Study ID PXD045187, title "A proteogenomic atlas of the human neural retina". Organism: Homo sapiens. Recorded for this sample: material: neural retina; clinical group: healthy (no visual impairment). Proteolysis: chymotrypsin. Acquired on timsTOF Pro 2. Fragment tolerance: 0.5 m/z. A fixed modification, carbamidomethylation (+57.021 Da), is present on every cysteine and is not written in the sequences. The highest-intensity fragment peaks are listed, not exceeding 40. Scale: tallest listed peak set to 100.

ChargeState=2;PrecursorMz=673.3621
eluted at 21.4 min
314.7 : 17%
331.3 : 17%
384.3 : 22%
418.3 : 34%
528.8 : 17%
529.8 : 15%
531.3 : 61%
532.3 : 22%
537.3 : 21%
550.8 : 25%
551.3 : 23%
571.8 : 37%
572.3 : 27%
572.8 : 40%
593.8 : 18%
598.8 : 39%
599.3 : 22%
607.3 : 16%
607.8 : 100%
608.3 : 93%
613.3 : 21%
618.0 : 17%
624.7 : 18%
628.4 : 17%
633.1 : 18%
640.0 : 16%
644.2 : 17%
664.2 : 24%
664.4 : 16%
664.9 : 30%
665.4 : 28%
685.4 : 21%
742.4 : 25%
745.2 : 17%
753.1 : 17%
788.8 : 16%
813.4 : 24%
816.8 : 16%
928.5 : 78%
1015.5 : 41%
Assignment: NRLFPNADSKAL (0.99)
Chemical formula: C59H96N18O18
Monoisotopic mass: 1344.7150 Da
Backbone bonds with an ion: 9 of 11
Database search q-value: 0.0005
From protein: Mitogen-activated protein kinase 1 (MAPK1, P28482)
Location: 276-287
Protein's organism: Homo sapiens
Precursor neutral mass: 1344.710 Da
Order not shown by the fragments: N1-L3
Assignments: 607.8 (b11^2) | 928.5 (b8) | 531.3 (b4) | 1015.5 (b9) | 418.3 (y4) | 572.3 (b10^2) | 742.4 (b6) | 813.4 (b7) | 384.3 (b3) | 532.3 (b4 isotope) | 628.4 (b5) | 331.3 (y3) | 664.4 (precursor-H2O^2)